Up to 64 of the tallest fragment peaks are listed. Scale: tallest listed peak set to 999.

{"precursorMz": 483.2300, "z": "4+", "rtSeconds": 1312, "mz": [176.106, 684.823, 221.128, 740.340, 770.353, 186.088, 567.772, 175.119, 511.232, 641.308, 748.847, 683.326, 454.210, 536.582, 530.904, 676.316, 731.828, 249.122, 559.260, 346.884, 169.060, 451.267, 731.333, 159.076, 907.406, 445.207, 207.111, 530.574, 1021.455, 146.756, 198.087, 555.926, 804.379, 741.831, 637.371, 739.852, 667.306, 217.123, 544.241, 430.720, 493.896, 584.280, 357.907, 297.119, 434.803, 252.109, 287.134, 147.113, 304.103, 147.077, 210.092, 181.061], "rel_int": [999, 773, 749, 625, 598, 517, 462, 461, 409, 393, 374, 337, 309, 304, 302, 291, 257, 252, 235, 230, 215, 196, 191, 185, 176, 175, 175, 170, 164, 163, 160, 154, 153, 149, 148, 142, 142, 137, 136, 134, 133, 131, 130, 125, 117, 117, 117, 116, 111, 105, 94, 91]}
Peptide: FTGQQSFLNHSNHQER, 99%
Modified residues: none | Mass error: +1.6 ppm | Measured neutral mass: 1928.891 Da
Annotated peaks: 175.12 is y1, 683.33 is y5, 770.35 is y6, 907.41 is y7, 454.21 is y7++, 1021.46 is y8, 511.23 is y8++, 567.77 is y9++, 641.31 is y10++, 684.82 is y11++, 748.85 is y12++, 249.12 is b2, 287.13 is y2-NH3, 445.21 is y7-H2O++, 559.26 is y9-NH3++, 676.32 is y11-NH3++, 739.85 is y12-H2O++, 740.34 is y12-NH3++, 804.38 is y13-NH3++, 221.13 is a2, 159.08 is TG internal, 186.09 is GQ internal, 252.11 is NH internal

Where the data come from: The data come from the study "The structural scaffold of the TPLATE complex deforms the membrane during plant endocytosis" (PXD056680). The sample analysed here came from Arabidopsis thaliana. Cleavage enzyme: trypsin.